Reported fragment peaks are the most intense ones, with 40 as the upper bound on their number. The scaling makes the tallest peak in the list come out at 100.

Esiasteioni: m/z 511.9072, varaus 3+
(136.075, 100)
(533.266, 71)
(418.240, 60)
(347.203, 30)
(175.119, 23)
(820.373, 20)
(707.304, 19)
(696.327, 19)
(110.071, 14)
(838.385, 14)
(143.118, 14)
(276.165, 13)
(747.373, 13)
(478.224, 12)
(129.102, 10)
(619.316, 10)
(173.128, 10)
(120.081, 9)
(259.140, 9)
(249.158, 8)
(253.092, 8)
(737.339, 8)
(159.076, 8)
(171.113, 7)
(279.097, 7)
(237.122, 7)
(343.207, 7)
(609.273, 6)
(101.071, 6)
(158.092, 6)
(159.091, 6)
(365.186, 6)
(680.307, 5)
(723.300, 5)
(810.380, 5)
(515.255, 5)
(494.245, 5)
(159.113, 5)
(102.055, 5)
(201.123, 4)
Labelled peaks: y1 +R 175.119; y2 +T 276.165; y3 +A 347.203; y4 +A 418.240; y5 +D 533.266; y6 +Y 696.327; b2 +LG 171.113; b4 +WH 494.245; b5 +D 609.273; b6 +A 680.307; b7 +G 737.339; b8 +T 838.385; y1-NH3 158.092; y2-NH3 259.140; y5-H2O 515.255; b8-H2O 820.373; a2 143.118; GT internal 159.076; HD internal 253.092; YD internal 279.097; imm(H) 110.071; imm(Y) 136.075; imm(W) 159.091
Rank 1: LGWHDAGTYDAATR, probability 99%
PTMs: none; Molecular formula: C67H96N20O22; Calculated mass: 1532.7008 Da; Mass error: -0.7 ppm; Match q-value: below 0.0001; Source protein: L-ascorbate peroxidase (AXG93_4773s1240, A0A176WKK7); Neutral mass: 1532.700 Da; Stretches of unproven order: L1-G2, W3-H4

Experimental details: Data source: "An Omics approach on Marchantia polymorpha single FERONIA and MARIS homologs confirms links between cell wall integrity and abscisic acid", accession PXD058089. The sample originates from Marchantia polymorpha. Experimental condition: run type: fraction series; material: thallus with rhizoids; pooled conditions: Tak-1, Tak-2, Mpfer-1, Mpmri-1; extract: strong cation exchange fractionation; fraction: SCX fraction 8. Digestion was done with trypsin. Peptides were fragmented with HCD and the spectra were recorded on Q Exactive Plus.